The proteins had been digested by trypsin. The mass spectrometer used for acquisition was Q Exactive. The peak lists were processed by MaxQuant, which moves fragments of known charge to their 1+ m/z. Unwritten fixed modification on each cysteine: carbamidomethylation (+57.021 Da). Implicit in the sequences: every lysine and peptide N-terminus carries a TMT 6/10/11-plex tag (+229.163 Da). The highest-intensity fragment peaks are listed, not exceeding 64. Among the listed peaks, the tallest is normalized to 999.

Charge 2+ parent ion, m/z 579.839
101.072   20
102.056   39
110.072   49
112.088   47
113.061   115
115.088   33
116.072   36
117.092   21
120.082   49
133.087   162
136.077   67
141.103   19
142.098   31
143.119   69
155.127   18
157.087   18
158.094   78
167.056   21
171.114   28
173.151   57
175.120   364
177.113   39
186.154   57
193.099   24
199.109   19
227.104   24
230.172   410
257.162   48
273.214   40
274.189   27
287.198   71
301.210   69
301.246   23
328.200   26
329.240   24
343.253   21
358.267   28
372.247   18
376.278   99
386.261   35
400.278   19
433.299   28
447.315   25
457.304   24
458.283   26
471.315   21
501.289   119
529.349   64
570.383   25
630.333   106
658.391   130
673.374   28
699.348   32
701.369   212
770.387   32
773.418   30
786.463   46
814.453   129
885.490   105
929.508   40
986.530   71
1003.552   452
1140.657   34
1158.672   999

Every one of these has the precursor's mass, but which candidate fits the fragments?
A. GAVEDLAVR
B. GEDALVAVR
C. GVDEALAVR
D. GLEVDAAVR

(C)

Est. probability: 0.99
Annotation: 102.056 -> immonium E | 112.088 -> immonium R-17 | 158.094 -> y1-17 | 175.120 -> y1 | 230.172 -> whole tag | 257.162 -> y2-17 | 274.189 -> y2 | 328.200 -> y3-17 | 358.267 -> a2 | 386.261 -> b2 | 501.289 -> b3 | 529.349 -> y5 | 630.333 -> b4 | 658.391 -> y6 | 673.374 -> a5 | 701.369 -> b5 | 773.418 -> y7 | 786.463 -> a6 | 814.453 -> b6 | 885.490 -> b7 | 1158.672 -> parent